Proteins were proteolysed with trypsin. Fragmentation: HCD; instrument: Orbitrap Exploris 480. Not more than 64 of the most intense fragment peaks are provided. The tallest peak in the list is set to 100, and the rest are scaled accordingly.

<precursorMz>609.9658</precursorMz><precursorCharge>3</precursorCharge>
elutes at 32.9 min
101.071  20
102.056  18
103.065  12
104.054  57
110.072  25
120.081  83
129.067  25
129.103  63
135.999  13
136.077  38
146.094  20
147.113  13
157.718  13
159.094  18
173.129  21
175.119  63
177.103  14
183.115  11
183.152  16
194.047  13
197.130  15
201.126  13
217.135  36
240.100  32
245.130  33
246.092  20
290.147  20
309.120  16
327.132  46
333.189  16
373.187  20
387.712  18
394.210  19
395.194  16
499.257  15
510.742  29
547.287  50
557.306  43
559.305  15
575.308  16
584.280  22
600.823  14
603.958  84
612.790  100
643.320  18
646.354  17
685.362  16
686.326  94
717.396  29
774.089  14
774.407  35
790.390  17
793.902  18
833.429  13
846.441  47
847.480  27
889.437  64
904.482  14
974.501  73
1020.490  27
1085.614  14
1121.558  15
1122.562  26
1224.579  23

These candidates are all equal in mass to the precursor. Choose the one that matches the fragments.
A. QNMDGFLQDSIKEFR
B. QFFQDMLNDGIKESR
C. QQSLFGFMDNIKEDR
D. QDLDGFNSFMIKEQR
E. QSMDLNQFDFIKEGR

Candidate C. Ion types: b and y; matched: 1 for A, 1 for B, 12 for C, 1 for D and 1 for E.

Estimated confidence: secure, 99%
Ion assignments:
- 612.790: y10^2+
- 686.326: y11^2+
- 603.958: p-H2O^3+
- 120.081: F immonium
- 889.437: y7
- 175.119: y1
- 104.054: M immonium
- 547.287: y4
- 327.132: b3-NH3
- 774.407: y6
- 240.100: b2-NH3
- 510.742: y8^2+
- 1020.490: y8
- 1224.579: y10
- 584.280: y9^2+
- 173.129: internal SL-CO
- 101.071: a1
- 290.147: y2
- 387.712: y6^2+
- 643.320: b6-H2O
- 102.056: E immonium
- 790.390: b7-H2O
- 201.126: internal SL
- 183.115: internal SL-H2O